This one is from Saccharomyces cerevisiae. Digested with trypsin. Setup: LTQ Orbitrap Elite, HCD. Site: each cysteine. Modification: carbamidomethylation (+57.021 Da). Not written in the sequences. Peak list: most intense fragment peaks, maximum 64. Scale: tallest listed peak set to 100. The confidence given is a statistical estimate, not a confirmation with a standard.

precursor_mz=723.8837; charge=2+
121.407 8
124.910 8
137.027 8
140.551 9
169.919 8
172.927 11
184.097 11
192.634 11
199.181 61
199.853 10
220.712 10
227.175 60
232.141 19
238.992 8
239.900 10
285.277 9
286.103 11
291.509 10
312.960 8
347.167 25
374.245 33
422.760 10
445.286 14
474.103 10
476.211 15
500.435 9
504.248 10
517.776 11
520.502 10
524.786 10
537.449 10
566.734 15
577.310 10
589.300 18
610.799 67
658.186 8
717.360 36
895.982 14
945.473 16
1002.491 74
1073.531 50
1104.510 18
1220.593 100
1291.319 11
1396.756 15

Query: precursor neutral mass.
A neutral mass of 1445.753 Da follows from (m/z − 1.00728) × 2.

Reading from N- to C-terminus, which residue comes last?
R, arginine.

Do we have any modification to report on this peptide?
Yes, report succinylation on K6.

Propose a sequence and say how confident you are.
LIFAGK[+100.0160]QLEDGR - near certain

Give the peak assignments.
- 199.18: a2
- 227.18: b2
- 232.14: y2
- 347.17: y3
- 374.25: b3
- 445.29: b4
- 476.21: y4
- 504.25: FAGK[+100.0160] internal
- 589.30: y5
- 610.80: y10^2+
- 717.36: y6
- 945.47: y7
- 1002.49: y8
- 1073.53: y9
- 1220.59: y10

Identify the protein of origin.
Ubiquitin-ribosomal protein eL40A fusion protein (RPL40A, P0CH08), residues 43 to 54; the same sequence is also encoded elsewhere (other genes: 2).

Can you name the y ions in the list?
y2, y3, y4, y5, y6, y7, y8, y9 and y10.

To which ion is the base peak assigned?
At m/z 1220.593: y10, corresponding to the last 10 residues (FAGKQLEDGR), charge 1+.